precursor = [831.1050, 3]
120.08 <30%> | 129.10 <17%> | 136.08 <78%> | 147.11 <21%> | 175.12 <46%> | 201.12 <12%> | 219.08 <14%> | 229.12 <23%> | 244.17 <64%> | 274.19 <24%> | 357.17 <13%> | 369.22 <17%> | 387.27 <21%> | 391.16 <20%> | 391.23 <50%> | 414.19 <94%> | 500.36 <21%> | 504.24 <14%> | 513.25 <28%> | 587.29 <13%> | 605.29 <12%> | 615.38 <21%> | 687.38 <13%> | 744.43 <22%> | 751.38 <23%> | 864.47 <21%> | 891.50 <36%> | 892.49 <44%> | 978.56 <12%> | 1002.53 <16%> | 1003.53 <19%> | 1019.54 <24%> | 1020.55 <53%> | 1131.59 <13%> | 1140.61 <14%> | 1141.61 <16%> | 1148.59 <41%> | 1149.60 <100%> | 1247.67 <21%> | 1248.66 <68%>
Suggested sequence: ATM[Oxidation]ALTLGGTAYAIYLLAM[Oxidation]AAFPK (confidence 0.90)
Modifications: oxidation on M3 and oxidation on M19
Molecular formula: C115H183N25O32S2
Precursor error: +1.2 ppm
Explained intensity: 34%
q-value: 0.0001
Taxon: Mus musculus
Observed mass: 2490.293 Da
Stretches of unproven order: A1-A4, L7-I14, Y15-L16, A18-A21
Peak assignments:
120.08 <30%> [immonium F] | 129.10 <17%> [y1-H2O] | 136.08 <78%> [immonium Y] | 147.11 <21%> [y1] | 175.12 <46%> [?] | 201.12 <12%> [?] | 219.08 <14%> [?] | 229.12 <23%> [?] | 244.17 <64%> [y2] | 274.19 <24%> [?] | 357.17 <13%> [?] | 369.22 <17%> [?] | 387.27 <21%> [?] | 391.16 <20%> [b4] | 391.23 <50%> [y3] | 414.19 <94%> [?] | 500.36 <21%> [?] | 504.24 <14%> [b5] | 513.25 <28%> [?] | 587.29 <13%> [b6-H2O] | 605.29 <12%> [b6] | 615.38 <21%> [?] | 687.38 <13%> [y7-CH4SO] | 744.43 <22%> [?] | 751.38 <23%> [y7] | 864.47 <21%> [y8] | 891.50 <36%> [?] | 892.49 <44%> [?] | 978.56 <12%> [?] | 1002.53 <16%> [?] | 1003.53 <19%> [?] | 1019.54 <24%> [?] | 1020.55 <53%> [?] | 1131.59 <13%> [?] | 1140.61 <14%> [y10] | 1141.61 <16%> [y10+i] | 1148.59 <41%> [?] | 1149.60 <100%> [?] | 1247.67 <21%> [?] | 1248.66 <68%> [?]

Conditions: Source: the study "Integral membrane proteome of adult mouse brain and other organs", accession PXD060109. Sample organism: Mus musculus. Sample conditions: genotype: wild type; material: skeletal muscle; extract: integral membrane fraction (carbonate-extracted); time: adult. For digestion, trypsin was used.